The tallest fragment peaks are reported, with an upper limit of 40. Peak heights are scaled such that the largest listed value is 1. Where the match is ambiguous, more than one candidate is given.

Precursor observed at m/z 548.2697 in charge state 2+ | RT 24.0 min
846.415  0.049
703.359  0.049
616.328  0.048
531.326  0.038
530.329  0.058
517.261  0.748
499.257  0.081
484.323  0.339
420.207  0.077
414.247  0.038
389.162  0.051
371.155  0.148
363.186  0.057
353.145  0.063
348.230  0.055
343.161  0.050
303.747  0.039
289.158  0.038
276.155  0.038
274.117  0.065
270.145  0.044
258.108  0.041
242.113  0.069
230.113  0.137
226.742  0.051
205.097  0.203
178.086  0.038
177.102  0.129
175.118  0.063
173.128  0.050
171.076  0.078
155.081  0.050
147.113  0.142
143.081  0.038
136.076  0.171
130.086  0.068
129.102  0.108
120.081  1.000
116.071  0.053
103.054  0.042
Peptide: FGSTSVPGSEK (confidence 0.99)
Modifications: none; Chemical formula: C47H74N12O18; Monoisotopic mass: 1094.5244 Da; Bonds covered: 8 of 10; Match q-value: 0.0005; Organism: Drosophila melanogaster
Fragment annotation: 120.081 (imm. F) | 517.261 (y5) | 205.097 (b2) | 371.155 (int. PGSE) | 147.113 (y1) | 177.102 (a2) | 129.102 (y1-H2O) | 420.207 (y4) | 242.113 (int. PGS) | 130.086 (y1-NH3) | 274.117 (b3-H2O) | 363.186 (y3) | 155.081 (int. PG) | 703.359 (y7) | 616.328 (y6) | 276.155 (y2)

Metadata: The sample analysed here came from Drosophila melanogaster. The sample: extract: affinity pull-down. Protease used: trypsin. Instrument = Q Exactive; fragmentation = HCD.